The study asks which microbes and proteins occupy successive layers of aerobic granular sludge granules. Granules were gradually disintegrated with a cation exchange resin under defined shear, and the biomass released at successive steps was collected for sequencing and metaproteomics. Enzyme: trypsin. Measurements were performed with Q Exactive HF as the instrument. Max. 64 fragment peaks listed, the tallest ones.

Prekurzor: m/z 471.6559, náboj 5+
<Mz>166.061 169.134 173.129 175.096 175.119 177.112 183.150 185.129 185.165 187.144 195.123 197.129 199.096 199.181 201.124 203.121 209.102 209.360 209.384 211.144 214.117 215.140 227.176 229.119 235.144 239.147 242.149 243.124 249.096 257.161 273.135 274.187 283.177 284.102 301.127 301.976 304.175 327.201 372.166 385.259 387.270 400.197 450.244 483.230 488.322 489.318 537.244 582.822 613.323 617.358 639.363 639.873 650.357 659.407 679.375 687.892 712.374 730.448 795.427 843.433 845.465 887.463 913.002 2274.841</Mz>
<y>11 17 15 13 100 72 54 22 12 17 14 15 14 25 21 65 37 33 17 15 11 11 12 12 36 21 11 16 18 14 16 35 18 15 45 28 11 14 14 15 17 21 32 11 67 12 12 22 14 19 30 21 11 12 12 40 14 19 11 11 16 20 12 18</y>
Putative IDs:
  MVYHALQHPLYRDIETIVR 99%
Modifications: none
Chemical formula: C107H168N30O28S
Theoretical neutral mass: 2353.2365 Da
Precursor error: +2.8 ppm
Share of listed intensity explained: 37%
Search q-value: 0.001
Peak identities: 175.119 -> y_1, 274.187 -> y_2, 387.270 -> y_3, 488.322 -> y_4, 617.358 -> y_5, 730.448 -> y_6, 845.465 -> y_7, 582.822 -> y_9(2+), 639.363 -> y_10(2+), 687.892 -> y_11(2+), 843.433 -> b_7, 257.161 -> y_2-17, 679.375 -> y_11-17(2+), 203.121 -> a_2, 372.166 -> internal YHA, 400.197 -> internal VYH, 450.244 -> internal HALQ